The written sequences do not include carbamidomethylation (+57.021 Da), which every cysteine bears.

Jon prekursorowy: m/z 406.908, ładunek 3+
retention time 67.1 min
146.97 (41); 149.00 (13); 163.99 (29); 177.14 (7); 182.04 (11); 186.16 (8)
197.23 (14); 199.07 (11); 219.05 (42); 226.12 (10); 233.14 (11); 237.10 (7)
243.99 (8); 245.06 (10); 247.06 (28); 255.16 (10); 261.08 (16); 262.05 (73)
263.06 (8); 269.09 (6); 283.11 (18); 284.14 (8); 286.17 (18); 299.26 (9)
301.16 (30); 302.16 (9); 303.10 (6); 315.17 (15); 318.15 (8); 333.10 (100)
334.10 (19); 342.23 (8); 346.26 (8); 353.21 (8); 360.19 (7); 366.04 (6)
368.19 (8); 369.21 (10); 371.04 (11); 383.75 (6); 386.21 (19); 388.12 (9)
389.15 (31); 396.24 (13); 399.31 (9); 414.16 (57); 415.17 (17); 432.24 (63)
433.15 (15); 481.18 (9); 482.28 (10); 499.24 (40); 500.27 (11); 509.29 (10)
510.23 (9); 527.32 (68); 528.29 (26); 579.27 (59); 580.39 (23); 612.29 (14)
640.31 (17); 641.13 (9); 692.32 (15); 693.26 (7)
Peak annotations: [(333.10, "y3"), (262.05, "y2"), (527.32, "b5"), (432.24, "y4"), (579.27, "y5"), (414.16, "b4"), (146.97, "y1"), (301.16, "b3"), (528.29, "b5 M+1"), (580.39, "y5 M+1"), (283.11, "b3-H2O"), (640.31, "b6"), (692.32, "y6"), (433.15, "y4 M+1"), (245.06, "y2-NH3"), (641.13, "b6 M+1"), (186.16, "b2"), (693.26, "y6 M+1")]
Possible peptides:
1. KGDLLLFVADK: 0.99
Modified residues: none; Molecular formula: C57H95N13O16; Bond coverage: 9 of 10; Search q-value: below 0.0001; Protein: Aspartate--tRNA ligase (aspS, D6GSA9); Residues: 392-402; Species: Filifactor alocis; Observed mass: 1217.702 Da

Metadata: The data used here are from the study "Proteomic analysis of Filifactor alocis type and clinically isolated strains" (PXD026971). The sample was prepared from Filifactor alocis. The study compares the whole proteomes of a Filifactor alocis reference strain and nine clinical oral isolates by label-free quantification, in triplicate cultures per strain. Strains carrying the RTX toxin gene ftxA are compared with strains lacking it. The digesting enzyme was trypsin. Instrument: Orbitrap Fusion; fragmentation: HCD. Fragments were measured at unit resolution, so match them within 0.5 m/z.